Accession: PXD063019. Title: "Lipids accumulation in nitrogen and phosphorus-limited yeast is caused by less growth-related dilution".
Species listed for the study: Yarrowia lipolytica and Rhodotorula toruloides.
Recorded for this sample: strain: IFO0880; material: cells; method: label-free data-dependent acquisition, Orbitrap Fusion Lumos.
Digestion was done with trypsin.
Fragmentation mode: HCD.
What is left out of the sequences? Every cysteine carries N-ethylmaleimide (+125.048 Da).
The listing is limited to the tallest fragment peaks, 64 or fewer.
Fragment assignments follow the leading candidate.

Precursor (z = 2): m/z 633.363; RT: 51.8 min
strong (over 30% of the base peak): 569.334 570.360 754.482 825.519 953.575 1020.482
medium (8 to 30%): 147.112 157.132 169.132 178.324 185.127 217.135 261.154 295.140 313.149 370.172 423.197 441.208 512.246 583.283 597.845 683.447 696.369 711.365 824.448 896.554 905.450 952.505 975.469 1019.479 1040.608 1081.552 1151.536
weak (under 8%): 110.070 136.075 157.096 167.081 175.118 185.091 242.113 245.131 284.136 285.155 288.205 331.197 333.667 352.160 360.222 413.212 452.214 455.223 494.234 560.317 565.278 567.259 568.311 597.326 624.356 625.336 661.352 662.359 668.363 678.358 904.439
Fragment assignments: 147.112 = y1, 157.096 = internal PS-28, 167.081 = internal PS-18, 185.091 = internal PS, 242.113 = internal GPS, 261.154 = y2, 285.155 = a4, 295.140 = b4-18, 313.149 = b4, 352.160 = b5-18, 360.222 = y3, 370.172 = b5, 413.212 = a6, 423.197 = b6-18, 441.208 = b6, 455.223 = internal PSGAAA, 494.234 = b7-18, 512.246 = b7, 565.278 = b8-18, 569.334 = y12(2+), 570.360 = y5, 583.283 = b8, 597.845 = y13(2+), 624.356 = parent-18(2+), 678.358 = b9-18, 683.447 = y6, 696.369 = b9, 754.482 = y7, 825.519 = y8, 896.554 = y9, 953.575 = y10, 1040.608 = y11
Best candidate: AGPSGAAAIPLVNK (prob. 99%)
Mods: none | Calculated mass: 1264.7139 Da | Observed mass: 1264.711 Da
Further peaks fit a co-eluting peptide: ALEQLNYSSIK, 2+, precursor 633.34. Ions: 185.127 = b2, 597.326 = y5, 711.365 = y6, 824.448 = y7, 952.505 = y8, 1081.552 = y9